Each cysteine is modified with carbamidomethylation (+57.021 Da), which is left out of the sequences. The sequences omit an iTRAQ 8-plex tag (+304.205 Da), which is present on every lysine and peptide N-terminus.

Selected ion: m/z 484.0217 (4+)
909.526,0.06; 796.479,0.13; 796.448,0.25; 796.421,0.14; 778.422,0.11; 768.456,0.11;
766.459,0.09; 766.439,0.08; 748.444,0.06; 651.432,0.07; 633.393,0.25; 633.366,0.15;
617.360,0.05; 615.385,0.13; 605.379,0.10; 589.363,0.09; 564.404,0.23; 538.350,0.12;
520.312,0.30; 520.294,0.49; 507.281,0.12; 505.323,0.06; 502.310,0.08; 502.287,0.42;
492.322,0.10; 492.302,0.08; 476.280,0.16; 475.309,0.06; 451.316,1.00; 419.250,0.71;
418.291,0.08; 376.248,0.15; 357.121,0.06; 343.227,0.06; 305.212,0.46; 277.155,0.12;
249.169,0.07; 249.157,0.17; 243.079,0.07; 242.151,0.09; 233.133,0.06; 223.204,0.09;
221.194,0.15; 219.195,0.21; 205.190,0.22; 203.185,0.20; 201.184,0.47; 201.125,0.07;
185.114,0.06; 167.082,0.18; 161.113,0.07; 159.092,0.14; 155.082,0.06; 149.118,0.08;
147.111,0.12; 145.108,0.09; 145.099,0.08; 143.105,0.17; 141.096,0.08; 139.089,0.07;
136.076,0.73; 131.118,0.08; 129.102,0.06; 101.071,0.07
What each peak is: y1 +K at 451.316 | y2 +L at 564.404 | y3 +S at 651.432 | b1 +N at 419.250 | b2 +T at 520.312 | b3 +L at 633.393 | b4 +Y at 796.448 | b5 +L at 909.526 | y4-17 at 748.444 | b2-18 at 502.287 | b3-18 at 615.385 | a2 at 492.302 | a4 at 768.456 | SL internal at 201.125 | LQ internal at 242.151 | LY-28 internal at 249.157 | LY internal at 277.155 | immonium Q at 101.071 | immonium Y at 136.076 | whole tag at 305.212
First choice: NTLYLQMNSLK
Assignment confidence: possible, 60%
Other contenders: NTIYLQMNSLK (unlikely, 30%)
Neutral mass: 1932.058 Da

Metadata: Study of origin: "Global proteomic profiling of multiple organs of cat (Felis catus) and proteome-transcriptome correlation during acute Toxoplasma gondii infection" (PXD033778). Derived from Felis catus. Sample conditions: time: 7 days post-infection. Digestion was done with trypsin. Recorded on TripleTOF 5600.